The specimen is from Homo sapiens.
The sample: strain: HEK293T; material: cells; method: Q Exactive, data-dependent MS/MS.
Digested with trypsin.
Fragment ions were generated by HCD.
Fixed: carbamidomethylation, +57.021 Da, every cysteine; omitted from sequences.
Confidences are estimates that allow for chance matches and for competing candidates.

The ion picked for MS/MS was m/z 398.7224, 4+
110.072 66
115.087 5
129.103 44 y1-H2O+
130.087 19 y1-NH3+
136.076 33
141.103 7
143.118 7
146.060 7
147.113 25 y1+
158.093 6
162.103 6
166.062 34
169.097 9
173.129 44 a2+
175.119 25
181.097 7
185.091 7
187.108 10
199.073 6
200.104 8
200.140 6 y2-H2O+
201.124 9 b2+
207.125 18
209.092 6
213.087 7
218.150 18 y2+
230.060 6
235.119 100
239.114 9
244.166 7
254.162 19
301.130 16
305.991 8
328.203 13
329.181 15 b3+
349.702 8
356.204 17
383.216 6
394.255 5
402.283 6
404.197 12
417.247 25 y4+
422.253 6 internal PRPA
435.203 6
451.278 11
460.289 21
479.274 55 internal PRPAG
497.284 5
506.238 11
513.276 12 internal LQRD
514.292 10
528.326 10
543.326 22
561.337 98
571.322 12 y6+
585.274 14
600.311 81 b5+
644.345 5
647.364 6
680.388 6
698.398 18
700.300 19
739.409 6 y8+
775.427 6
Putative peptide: SLQRDPRPAGPAQAK (almost certain, 99%)
Elemental formula: C67H114N24O21 | Calculated mass: 1590.8590 Da | Error: +0.9 ppm | Intensity explained: 33% | Protein match: MRN complex-interacting protein (MRNIP, Q6NTE8) | Residues: 249-263 | Observed mass: 1590.860 Da